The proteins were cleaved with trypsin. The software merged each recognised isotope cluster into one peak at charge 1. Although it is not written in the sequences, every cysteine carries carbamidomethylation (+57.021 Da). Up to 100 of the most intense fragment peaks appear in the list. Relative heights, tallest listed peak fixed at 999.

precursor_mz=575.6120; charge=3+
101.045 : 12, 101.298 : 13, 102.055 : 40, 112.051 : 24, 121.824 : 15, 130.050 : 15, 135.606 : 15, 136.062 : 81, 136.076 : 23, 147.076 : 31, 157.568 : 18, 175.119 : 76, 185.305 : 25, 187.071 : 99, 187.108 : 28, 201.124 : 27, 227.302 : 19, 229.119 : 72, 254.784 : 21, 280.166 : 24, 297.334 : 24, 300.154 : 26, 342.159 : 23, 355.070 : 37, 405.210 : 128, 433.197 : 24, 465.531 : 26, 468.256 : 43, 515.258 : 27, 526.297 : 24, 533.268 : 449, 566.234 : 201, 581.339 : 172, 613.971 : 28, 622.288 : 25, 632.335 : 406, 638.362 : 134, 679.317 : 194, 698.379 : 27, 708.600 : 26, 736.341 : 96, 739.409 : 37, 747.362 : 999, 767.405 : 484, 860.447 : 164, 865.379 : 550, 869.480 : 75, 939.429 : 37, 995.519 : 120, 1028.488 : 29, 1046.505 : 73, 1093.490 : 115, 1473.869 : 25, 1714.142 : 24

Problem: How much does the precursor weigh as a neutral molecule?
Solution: Neutral mass: 1723.814 Da; formula: (m/z − 1.00728) × 3.

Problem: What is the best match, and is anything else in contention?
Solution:
* S(ph)REILGEIDVQTER, 99%

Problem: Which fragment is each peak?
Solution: y1 +R 175.119, y3 +TE 405.210, y4 +Q 533.268, y5 +V 632.335, y6 +D 747.362, y7 +I 860.447, y9 +GE 1046.505, b4 566.234, b5 +L 679.317, b6 +G 736.341, b7 +E 865.379, b7++ 433.197, b9 +ID 1093.490, y4-H2O 515.258, b4-H3PO4 468.256, b5-H3PO4 581.339, b6-H3PO4 638.362, b7-H3PO4 767.405, b9-H3PO4 995.519, internal GE 187.071, internal ID-CO 201.124, internal ID 229.119, internal LGE 300.154, immonium E 102.055